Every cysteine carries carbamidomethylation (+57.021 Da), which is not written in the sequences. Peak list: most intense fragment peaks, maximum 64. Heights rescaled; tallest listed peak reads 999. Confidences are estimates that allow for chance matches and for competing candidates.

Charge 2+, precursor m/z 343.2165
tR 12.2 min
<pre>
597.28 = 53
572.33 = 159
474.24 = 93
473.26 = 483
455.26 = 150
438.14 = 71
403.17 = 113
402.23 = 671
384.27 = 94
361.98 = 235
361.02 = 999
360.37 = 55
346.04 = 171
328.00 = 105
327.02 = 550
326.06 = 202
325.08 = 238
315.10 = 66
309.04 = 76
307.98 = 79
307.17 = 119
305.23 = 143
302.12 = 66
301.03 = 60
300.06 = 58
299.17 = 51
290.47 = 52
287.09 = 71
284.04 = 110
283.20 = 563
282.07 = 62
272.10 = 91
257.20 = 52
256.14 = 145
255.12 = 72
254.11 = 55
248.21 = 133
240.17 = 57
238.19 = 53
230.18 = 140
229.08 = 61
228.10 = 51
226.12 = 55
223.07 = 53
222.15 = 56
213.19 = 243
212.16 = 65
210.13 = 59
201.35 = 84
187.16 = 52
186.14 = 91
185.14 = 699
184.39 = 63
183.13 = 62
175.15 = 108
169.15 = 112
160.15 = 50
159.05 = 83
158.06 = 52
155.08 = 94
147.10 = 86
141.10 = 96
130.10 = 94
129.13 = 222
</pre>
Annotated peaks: 147.10 [y1], 248.21 [y2], 305.23 [y3], 402.23 [y4], 473.26 [y5], 572.33 [y6], 213.19 [b2], 129.13 [y1-H2O], 230.18 [y2-H2O], 455.26 [y5-H2O], 185.14 [a2], 256.14 [a3], 403.17 [y4 isotope], 474.24 [y5 isotope]
Putative peptide: LVAPGTK, very high, 99%
Molecular formula: C31H56N8O9 | Mass error: +2.1 ppm | Share of listed intensity explained: 37% | Bonds covered: 6 of 6 | Precursor neutral mass: 684.418 Da

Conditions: Taxonomy: Sus scrofa domesticus. Extracellular vesicles isolated by differential ultracentrifugation and 0.22 µm filtration; lysed in 8 M urea, trypsin digested; nano-LC C18 75 min gradient on UltiMate 3000 coupled to Orbitrap Fusion Lumos, positive mode, data-dependent acquisition. The enzyme used for digestion was trypsin. Ion dissociation was performed by HCD. Fragment masses are of low resolution, good to about 0.5 m/z.